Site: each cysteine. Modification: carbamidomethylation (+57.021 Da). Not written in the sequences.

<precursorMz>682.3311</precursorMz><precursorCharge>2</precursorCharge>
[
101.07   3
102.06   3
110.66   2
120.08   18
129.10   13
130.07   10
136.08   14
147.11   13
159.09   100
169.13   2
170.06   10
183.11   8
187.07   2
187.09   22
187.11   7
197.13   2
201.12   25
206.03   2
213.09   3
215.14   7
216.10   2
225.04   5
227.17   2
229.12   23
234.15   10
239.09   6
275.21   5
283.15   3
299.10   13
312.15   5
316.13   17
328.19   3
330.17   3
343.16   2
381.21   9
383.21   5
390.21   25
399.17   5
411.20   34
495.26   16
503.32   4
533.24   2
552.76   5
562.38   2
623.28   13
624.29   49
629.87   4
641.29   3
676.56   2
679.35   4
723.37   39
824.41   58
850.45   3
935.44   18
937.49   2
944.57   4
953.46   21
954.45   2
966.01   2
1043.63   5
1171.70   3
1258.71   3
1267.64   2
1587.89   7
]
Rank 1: (-17.03)-QLWETVENFSK
Estimated confidence: confident
Mods: cyclisation to pyroglutamate on the N-terminus
Formula: C63H90N14O20
Mass error: +1.5 ppm
Bond coverage: 8 of 10
Measured neutral mass: 1362.648 Da
Ions assigned:
159.09  Imm-W
824.41  y7
624.29  y5
723.37  y6
411.20  b3
201.12  int TV
229.12  int VE
953.46  y8
935.44  y8-H2O
120.08  Imm-F
316.13  int WE
495.26  y4
129.10  y1-H2O
623.28  b5-H2O
147.11  y1
234.15  y2
381.21  y3
183.11  int TV-H2O
312.15  int ETV-H2O
383.21  a3
102.06  Imm-E
641.29  b5
330.17  int ETV
101.07  Imm-Q
197.13  a2

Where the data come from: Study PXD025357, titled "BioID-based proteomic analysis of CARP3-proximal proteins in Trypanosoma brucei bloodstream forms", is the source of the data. Sample source (organism): Trypanosoma brucei. Digest: trypsin. The instrument in this experiment was Q Exactive. These are deconvoluted peaks, so an ion of higher charge, the precursor included, can appear at its 1+ m/z.